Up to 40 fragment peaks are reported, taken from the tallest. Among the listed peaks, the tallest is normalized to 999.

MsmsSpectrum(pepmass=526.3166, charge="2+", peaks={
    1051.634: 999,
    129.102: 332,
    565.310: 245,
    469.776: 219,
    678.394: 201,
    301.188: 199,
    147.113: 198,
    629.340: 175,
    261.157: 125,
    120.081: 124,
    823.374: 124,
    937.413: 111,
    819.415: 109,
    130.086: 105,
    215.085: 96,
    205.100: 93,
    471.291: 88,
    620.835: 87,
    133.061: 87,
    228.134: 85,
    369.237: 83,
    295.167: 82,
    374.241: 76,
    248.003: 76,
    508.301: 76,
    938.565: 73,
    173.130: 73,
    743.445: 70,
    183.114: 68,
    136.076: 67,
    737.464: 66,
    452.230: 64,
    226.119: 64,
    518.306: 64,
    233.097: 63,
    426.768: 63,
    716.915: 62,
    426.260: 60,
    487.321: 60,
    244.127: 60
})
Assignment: ISNHLILNK (0.99)
Chemical formula: C47H82N14O13; Calculated monoisotopic mass: 1050.6186 Da; Intensity explained: 59%; Bonds covered: 8 of 8; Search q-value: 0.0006; Protein: Matrin-3 (MATR3, P43243); Residues: 425-433; Measured neutral mass: 1050.619 Da
Matched peaks: 147.113: y1, 261.157: y2, 374.241: y3, 487.321: y4, 737.464: y6, 369.237: y6++, 426.260: y7++, 469.776: y8++, 452.230: b4, 565.310: b5, 678.394: b6, 129.102: y1-H2O, 130.086: y1-NH3, 244.127: y2-NH3, 183.114: b2-H2O, 173.130: a2, 1051.634: prec

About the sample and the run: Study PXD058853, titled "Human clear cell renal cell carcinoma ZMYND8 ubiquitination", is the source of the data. The sample originates from Homo sapiens. Sample details: strain: HEK293T; material: cell lysate immunoprecipitate; genotype: overexpression of tagged ZMYND8, ubiquitin and SPOP. For digestion, trypsin was used. The instrument used was LTQ Orbitrap Elite. Charge deconvolution was applied to those fragments whose charge was readable.